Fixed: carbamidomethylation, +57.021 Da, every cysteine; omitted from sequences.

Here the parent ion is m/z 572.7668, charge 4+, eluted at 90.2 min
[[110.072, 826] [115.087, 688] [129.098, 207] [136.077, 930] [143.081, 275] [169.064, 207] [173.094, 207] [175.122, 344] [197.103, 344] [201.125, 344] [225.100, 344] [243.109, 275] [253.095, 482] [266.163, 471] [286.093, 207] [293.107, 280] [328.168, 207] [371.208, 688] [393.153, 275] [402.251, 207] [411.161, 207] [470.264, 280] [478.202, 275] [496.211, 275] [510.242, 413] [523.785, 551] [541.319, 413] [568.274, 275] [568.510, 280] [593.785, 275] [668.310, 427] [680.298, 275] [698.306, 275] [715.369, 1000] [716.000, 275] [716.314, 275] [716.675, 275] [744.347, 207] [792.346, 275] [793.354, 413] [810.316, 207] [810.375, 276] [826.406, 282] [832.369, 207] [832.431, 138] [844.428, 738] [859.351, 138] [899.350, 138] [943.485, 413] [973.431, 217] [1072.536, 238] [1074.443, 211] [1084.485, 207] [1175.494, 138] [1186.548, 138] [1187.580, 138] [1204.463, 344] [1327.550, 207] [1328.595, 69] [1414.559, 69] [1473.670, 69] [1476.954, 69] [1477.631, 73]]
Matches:
  AATGVHDSAYEGGEVESSAVSHK - 99%
Chemical formula: C95H146N28O38
Monoisotopic mass: 2287.0353 Da
Error: +1.2 ppm
Bonds covered: 11 of 22
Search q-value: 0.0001
Precursor neutral mass: 2287.038 Da
Order not shown by the fragments: T3-A9, S21-K23
Annotation: 371.208 y_3, 470.264 y_4, 541.319 y_5, 715.369 y_7, 844.428 y_8, 943.485 y_9, 1072.536 y_10, 1186.548 y_12, 593.785 y_12^2+, 716.000 y_21^3+, 143.081 b_2, 810.375 b_9, 973.431 b_10, 266.163 y_2-18, 826.406 y_8-18, 1084.485 b_11-18, 1327.550 b_14-18, 115.087 a_2, 568.274 parent-18^4+, 568.510 parent-17^4+, 197.103 int SH-28, 225.100 int SH, 253.095 int HD, 411.161 int HDSA, 110.072 imm. H, 136.077 imm. Y

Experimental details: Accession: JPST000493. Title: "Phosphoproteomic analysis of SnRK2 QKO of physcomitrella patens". Recorded for this sample: organism: Physcomitrella patens. Enzyme used for proteolysis: trypsin. Data were collected on TripleTOF 5600.